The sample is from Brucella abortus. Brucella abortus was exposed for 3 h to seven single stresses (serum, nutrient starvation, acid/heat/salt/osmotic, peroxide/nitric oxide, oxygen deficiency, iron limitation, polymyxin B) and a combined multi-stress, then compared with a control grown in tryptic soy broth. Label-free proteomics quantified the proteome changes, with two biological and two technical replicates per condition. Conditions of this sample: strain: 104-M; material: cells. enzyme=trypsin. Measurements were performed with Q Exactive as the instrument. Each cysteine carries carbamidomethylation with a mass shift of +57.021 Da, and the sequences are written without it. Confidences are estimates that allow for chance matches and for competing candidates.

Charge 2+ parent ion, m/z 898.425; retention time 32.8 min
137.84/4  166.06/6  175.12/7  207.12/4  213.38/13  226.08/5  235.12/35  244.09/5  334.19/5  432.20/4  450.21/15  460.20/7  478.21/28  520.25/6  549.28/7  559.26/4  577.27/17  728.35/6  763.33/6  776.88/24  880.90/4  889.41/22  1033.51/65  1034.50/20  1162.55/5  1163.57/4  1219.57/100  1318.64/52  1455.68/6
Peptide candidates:
  ENPHVGEPANLYANDR (0.90)
Modifications: none; Chemical formula: C76H114N24O27; Theoretical neutral mass: 1794.8285 Da; Intensity explained: 88%; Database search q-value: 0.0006; Protein match: Uncharacterized protein (BruAb1_0415, Q57EX2); Protein's organism: Brucella abortus; Neutral mass: 1794.835 Da; Peptide ends: one end was not made by the enzyme
Labelled peaks:
- 1219.57: y11
- 1033.51: y9
- 1318.64: y12
- 235.12: int. PH
- 478.21: b4
- 776.88: y14^2
- 889.41: p-H2O^2
- 577.27: b5
- 450.21: a4
- 460.20: b4-H2O
- 175.12: y1
- 549.28: a5
- 728.35: y13^2
- 520.25: int. PHVGE
- 763.33: b7
- 1162.55: y10
- 334.19: int. PHV
- 244.09: b2
- 226.08: b2-H2O
- 207.12: int. PH-CO
- 559.26: b5-H2O